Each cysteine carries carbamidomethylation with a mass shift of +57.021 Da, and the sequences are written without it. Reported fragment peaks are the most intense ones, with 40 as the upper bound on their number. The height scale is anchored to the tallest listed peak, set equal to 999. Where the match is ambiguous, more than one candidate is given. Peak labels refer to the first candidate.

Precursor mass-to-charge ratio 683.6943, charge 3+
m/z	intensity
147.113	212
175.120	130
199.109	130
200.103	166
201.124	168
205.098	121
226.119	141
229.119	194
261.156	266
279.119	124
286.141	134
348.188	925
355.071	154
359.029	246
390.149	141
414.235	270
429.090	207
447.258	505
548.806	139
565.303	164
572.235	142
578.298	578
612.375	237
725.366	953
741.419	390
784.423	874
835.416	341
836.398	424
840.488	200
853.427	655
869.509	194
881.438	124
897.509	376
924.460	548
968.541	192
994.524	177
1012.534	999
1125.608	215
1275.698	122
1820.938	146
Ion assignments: y1 (147.113); internal TP (199.109); internal AQ (200.103); a2 (201.124); b2 (229.119); y2 (261.156); internal FM (279.119); internal PTS (286.141); y3 (348.188); internal PTSK (414.235); y4 (447.258); y5 (578.298); internal PTSKVV (612.375); y6 (725.366); b7 (741.419); y7-H2O (835.416); y7-NH3 (836.398); b8 (840.488); y7 (853.427); a9 (869.509); b9 (897.509); y8 (924.460); b10-H2O (994.524); b10 (1012.534); b11 (1125.608)
Putative peptide: [Formyl]-VTPTSKVVGDLAQFMVSNK [tentative, 50%]; or VTPTS[Formyl]KVVGDLAQFMVSNK [speculative, 15%]; or VT[Formyl]PTSKVVGDLAQFMVSNK [speculative, 10%]; or VTPT[Formyl]SKVVGDLAQFMVSNK [speculative, 10%]
Protein's organism: Sordaria macrospora
Observed mass: 2048.061 Da

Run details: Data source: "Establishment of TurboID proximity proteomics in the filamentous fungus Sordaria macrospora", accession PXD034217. Sample species: Sordaria macrospora. Experimental condition: material: mycelium; medium: Sordaria Westergaard's medium with 50 nM biotin and 40 mg/L arginine; time: 4 days growth; treatment: biotin boost 10 µM, 30 min; extract: biotin affinity purification (Strep-Tactin). The protease here was trypsin. Tandem mass spectra were obtained on Q Exactive HF. Note that fragments of known charge are reported as if singly charged.